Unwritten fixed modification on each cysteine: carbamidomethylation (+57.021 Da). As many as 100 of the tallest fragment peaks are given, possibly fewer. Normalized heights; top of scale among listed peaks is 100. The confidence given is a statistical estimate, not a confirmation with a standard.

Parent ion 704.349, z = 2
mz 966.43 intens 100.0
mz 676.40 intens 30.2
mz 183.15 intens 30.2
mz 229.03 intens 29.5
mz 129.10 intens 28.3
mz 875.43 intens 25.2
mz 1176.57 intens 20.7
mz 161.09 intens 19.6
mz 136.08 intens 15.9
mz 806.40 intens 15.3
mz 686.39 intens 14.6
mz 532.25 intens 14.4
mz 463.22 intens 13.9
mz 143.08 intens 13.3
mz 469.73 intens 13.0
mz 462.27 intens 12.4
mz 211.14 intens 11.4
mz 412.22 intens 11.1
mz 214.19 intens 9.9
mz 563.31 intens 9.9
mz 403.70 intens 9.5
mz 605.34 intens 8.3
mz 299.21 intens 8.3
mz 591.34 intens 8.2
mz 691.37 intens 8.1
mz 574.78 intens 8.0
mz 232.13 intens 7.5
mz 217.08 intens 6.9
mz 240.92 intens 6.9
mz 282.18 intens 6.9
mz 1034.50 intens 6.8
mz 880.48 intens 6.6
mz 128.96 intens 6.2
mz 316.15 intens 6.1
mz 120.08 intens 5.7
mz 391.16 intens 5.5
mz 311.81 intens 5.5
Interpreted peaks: 966.43 = b8; 183.15 = internal-PL-CO; 1176.57 = b10; 161.09 = y2; 136.08 = immonium Y; 806.40 = b7; 532.25 = b9²⁺; 143.08 = y2-H2O; 462.27 = b4; 211.14 = internal-PL; 563.31 = b5; 403.70 = b7²⁺; 299.21 = b3; 691.37 = b6; 232.13 = y3; 282.18 = b3-NH3
Best match: KAVYTQDCPLAAA
Estimated probability: 99%
Mods: only the fixed ones
Formula: C61H98N16O20S
Calculated mass: 1406.6864 Da
Intensity explained: 54%
Backbone bonds with an ion: 9 of 12
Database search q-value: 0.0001
Source protein: Alanine--tRNA ligase, cytoplasmic (AARS1, P49588)
Residues: 664-676
Neutral mass: 1406.683 Da
Residues whose order the peaks leave open: K1-V3

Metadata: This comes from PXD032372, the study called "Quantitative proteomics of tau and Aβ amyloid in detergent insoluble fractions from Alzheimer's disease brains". Sample species: Homo sapiens. Recorded for this sample: material: frontal cortex; clinical group: Alzheimer's disease. The proteins were cleaved with Lys-N. Spectra from Orbitrap Eclipse, fragmentation method HCD.